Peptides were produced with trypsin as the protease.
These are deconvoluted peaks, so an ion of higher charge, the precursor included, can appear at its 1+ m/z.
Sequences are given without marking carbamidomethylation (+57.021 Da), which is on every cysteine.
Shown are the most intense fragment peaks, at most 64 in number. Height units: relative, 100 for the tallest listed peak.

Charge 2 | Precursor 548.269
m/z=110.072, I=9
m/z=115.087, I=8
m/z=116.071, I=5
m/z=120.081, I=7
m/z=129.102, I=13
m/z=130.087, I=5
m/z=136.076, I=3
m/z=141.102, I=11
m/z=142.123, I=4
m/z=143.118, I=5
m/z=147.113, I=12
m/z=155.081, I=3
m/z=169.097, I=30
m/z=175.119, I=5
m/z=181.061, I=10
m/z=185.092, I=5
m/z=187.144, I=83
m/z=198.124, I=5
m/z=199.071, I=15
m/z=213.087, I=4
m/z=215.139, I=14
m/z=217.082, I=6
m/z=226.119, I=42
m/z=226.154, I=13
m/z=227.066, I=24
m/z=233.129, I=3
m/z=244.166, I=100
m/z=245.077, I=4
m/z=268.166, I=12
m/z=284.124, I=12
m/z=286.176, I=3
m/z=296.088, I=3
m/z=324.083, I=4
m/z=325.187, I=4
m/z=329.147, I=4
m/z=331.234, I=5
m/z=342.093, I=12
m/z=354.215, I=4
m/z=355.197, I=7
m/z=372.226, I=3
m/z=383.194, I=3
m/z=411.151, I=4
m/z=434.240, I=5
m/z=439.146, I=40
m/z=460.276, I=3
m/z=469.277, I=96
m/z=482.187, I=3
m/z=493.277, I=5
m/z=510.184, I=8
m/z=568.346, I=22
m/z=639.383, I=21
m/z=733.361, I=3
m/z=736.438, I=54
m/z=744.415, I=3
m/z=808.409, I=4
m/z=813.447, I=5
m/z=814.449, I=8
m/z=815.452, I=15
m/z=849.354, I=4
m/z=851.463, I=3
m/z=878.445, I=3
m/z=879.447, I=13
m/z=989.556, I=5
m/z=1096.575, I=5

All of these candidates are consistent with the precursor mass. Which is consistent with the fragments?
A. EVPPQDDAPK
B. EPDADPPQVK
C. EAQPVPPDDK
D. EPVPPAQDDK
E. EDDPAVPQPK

Answer: E
In terms of matched b and y ions, the counts are 2 for A, 2 for B, 2 for C, 1 for D and 9 for E.

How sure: 0.99
Annotated peaks: 129.102 -> y1-H2O; 130.087 -> y1-NH3; 141.102 -> int. PA-CO; 147.113 -> y1; 169.097 -> int. PA; 185.092 -> int. DP-CO; 198.124 -> int. PQ-CO; 213.087 -> int. DP; 217.082 -> a2; 226.119 -> int. PQ; 226.154 -> y2-H2O; 227.066 -> b2-H2O; 244.166 -> y2; 245.077 -> b2; 268.166 -> int. PAV; 284.124 -> int. DPA; 325.187 -> int. VPQ; 342.093 -> b3-H2O; 354.215 -> y3-H2O; 355.197 -> y3-NH3; 372.226 -> y3; 383.194 -> int. DPAV; 439.146 -> b4-H2O; 469.277 -> y4; 493.277 -> int. PAVPQ; 510.184 -> b5-H2O; 568.346 -> y5; 639.383 -> y6; 736.438 -> y7; 851.463 -> y8